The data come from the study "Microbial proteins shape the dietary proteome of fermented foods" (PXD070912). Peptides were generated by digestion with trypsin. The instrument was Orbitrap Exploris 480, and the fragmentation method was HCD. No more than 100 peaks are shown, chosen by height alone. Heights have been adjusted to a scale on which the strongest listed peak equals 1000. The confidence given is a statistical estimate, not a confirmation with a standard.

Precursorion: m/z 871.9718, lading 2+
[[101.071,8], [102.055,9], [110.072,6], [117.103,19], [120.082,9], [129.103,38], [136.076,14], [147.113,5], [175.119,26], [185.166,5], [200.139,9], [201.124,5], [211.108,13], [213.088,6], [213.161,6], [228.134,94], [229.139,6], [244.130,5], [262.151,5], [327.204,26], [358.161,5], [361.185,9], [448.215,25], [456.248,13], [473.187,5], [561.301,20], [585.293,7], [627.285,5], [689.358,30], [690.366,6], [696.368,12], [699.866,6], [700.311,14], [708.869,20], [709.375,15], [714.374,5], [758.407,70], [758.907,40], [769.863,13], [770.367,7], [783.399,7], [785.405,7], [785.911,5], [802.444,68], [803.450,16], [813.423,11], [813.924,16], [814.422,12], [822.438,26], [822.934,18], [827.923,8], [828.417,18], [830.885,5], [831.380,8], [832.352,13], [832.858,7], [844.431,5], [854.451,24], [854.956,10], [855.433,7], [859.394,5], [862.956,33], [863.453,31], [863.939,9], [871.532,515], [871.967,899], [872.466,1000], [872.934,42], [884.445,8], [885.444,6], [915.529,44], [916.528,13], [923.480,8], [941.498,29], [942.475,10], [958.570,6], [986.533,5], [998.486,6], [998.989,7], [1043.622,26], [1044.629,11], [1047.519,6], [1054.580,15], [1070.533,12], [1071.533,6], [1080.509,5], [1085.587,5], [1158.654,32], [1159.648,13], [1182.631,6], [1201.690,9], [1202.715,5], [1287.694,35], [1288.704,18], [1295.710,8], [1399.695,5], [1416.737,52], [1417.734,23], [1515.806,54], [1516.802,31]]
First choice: VQVEEN(deam)KILQISGER [99%]
Modified residues: deamidation on N6
Theoretical neutral mass: 1741.9210 Da
Error: +4.6 ppm
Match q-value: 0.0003
Stretches of unproven order: G13-E14
Peak labels: 175.119: y1; 361.185: y3; 448.215: y4; 561.301: y5; 689.358: y6; 802.444: y7; 915.529: y8; 1043.622: y9; 1158.654: y10; 1287.694: y11; 1416.737: y12; 708.869: y12²⁺; 1515.806: y13; 758.407: y13²⁺; 822.438: y14²⁺; 228.134: b2; 327.204: b3; 456.248: b4; 585.293: b5; 700.311: b6; 828.417: b7; 941.498: b8; 1054.580: b9; 1182.631: b10; 1295.710: b11; 1399.695: y12-NH3; 699.866: y12-H2O²⁺; 813.423: y14-H2O²⁺; 813.924: y14-NH3²⁺; 211.108: b2-NH3; 923.480: b8-H2O; 200.139: a2; 862.956: precursor-H2O²⁺; 871.967: precursor²⁺; 201.124: internal-IS; 244.130: internal-N(deam)K; 358.161: internal-VEE; 473.187: internal-VEEN(deam); 101.071: Imm-Q; 102.055: Imm-E; 229.139: b2 13C; 690.366: y6 13C; 709.375: y12²⁺ 13C; 758.907: y13²⁺ 13C; 803.450: y7 13C; 814.422: y14-NH3²⁺ 13C; 822.934: y14²⁺ 13C; 863.453: precursor-H2O²⁺ 13C; 872.466: precursor²⁺ 13C; 916.528: y8 13C; 1044.629: y9 13C; 1159.648: y10 13C; 1288.704: y11 13C; 1417.734: y12 13C; 1516.802: y13 13C